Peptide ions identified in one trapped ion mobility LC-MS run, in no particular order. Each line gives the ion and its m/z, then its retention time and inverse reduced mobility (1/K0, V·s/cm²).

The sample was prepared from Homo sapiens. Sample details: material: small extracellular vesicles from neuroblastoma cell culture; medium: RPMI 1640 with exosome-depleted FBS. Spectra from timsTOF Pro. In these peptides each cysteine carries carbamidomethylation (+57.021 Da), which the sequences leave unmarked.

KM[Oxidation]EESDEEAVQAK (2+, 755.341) RT 9.3 min; 1/K0 = 1.007
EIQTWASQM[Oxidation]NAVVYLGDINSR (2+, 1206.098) RT 43.2 min; 1/K0 = 1.242
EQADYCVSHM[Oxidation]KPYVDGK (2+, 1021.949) RT 13.9 min; 1/K0 = 1.139
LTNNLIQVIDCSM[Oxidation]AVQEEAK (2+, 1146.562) RT 43.3 min; 1/K0 = 1.253
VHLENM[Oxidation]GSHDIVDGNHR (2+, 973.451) RT 11.2 min; 1/K0 = 1.112
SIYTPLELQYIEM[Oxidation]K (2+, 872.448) RT 43.1 min; 1/K0 = 1.103
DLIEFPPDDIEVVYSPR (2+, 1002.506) RT 52.0 min; 1/K0 = 1.198
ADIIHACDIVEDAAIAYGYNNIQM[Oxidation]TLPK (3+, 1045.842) RT 51.7 min; 1/K0 = 1.210
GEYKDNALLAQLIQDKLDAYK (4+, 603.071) RT 43.7 min; 1/K0 = 0.840
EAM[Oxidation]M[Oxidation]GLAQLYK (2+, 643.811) RT 23.4 min; 1/K0 = 0.937
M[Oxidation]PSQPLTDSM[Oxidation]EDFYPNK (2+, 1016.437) RT 27.9 min; 1/K0 = 1.145
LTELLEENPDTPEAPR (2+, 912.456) RT 31.3 min; 1/K0 = 1.092
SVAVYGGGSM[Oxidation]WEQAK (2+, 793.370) RT 24.1 min; 1/K0 = 1.029
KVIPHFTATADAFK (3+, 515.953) RT 23.3 min; 1/K0 = 0.842
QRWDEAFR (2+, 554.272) RT 20.1 min; 1/K0 = 0.876
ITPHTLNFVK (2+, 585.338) RT 22.3 min; 1/K0 = 0.938
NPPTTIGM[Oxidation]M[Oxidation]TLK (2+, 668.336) RT 19.8 min; 1/K0 = 0.940
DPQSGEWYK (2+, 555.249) RT 19.4 min; 1/K0 = 0.865
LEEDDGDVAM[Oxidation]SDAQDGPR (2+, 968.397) RT 17.1 min; 1/K0 = 1.087
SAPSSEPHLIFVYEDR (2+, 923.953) RT 33.8 min; 1/K0 = 1.112
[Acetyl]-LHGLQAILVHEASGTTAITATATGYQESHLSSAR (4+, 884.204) RT 44.1 min; 1/K0 = 1.138
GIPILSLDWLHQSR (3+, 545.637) RT 50.2 min; 1/K0 = 0.836
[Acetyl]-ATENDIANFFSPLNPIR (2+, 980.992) RT 54.4 min; 1/K0 = 1.138
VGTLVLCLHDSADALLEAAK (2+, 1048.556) RT 48.2 min; 1/K0 = 1.284
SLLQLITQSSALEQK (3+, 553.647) RT 48.4 min; 1/K0 = 0.840
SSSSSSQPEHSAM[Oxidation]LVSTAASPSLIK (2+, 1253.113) RT 27.3 min; 1/K0 = 1.277
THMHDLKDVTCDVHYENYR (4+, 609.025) RT 20.7 min; 1/K0 = 0.867
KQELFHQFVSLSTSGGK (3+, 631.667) RT 29.9 min; 1/K0 = 0.836
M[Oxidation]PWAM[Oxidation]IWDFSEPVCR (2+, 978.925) RT 48.8 min; 1/K0 = 1.136
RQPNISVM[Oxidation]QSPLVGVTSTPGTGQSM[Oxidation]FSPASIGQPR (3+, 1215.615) RT 37.8 min; 1/K0 = 1.101
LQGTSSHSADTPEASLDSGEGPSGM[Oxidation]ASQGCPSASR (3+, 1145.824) RT 19.1 min; 1/K0 = 1.016
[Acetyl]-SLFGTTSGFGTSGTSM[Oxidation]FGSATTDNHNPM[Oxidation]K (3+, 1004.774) RT 41.7 min; 1/K0 = 1.212
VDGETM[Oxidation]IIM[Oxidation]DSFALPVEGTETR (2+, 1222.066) RT 45.7 min; 1/K0 = 1.260
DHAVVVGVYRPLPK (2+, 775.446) RT 22.6 min; 1/K0 = 1.086
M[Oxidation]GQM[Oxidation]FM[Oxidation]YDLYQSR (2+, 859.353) RT 28.8 min; 1/K0 = 1.083
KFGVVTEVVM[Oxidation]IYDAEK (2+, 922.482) RT 41.6 min; 1/K0 = 1.125
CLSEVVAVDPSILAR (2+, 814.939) RT 42.8 min; 1/K0 = 1.069
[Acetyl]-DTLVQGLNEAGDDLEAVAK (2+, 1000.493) RT 47.7 min; 1/K0 = 1.160
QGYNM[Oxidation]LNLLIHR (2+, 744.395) RT 31.7 min; 1/K0 = 1.035
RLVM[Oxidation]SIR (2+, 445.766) RT 10.8 min; 1/K0 = 0.826
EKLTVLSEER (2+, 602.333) RT 17.5 min; 1/K0 = 0.913
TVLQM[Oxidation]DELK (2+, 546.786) RT 19.6 min; 1/K0 = 0.892
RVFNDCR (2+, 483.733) RT 9.3 min; 1/K0 = 0.815
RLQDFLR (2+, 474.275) RT 23.3 min; 1/K0 = 0.833
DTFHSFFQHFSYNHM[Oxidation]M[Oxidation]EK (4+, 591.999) RT 32.9 min; 1/K0 = 0.827